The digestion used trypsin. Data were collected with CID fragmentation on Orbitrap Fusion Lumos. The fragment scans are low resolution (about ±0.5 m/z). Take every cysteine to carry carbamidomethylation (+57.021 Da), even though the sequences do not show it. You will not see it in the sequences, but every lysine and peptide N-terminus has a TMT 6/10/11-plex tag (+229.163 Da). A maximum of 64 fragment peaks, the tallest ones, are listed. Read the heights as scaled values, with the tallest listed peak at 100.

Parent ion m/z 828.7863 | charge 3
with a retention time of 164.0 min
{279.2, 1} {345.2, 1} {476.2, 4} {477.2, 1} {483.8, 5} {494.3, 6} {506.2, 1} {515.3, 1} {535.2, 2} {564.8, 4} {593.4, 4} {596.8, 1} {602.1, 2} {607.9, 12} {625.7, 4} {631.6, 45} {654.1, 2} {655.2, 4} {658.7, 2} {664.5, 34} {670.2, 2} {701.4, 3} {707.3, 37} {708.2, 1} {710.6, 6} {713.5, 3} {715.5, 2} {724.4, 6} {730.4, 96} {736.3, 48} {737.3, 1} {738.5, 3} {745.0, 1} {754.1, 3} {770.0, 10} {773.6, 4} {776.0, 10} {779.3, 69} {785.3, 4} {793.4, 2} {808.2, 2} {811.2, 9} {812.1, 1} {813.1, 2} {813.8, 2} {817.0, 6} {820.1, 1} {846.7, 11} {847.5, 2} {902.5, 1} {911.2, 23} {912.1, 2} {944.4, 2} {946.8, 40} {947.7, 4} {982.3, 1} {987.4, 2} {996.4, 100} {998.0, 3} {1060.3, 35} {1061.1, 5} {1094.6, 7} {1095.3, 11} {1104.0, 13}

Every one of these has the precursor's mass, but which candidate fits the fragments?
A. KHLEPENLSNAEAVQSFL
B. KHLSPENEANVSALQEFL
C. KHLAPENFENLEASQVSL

Answer: A (KHLEPENLSNAEAVQSFL).

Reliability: near certain, 99%
Marked peaks:
m/z 476.2: y(4)-H2O
m/z 477.2: y(4)-H2O isotope
m/z 483.8: b(4)++
m/z 494.3: y(4)
m/z 593.4: y(5)
m/z 607.9: b(12)+++
m/z 631.6: b(13)+++
m/z 654.1: b(7)++
m/z 664.5: y(6) or b(14)+++
m/z 707.3: b(15)+++
m/z 710.6: b(8)++
m/z 724.4: b(2)
m/z 736.3: b(16)+++
m/z 754.1: b(9)++
m/z 811.2: b(10)++
m/z 846.7: b(11)++
m/z 911.2: b(12)++
m/z 946.8: b(13)++
m/z 996.4: b(14)++
m/z 1060.3: b(15)++
m/z 1094.6: b(16)-H2O++
m/z 1104.0: b(16)++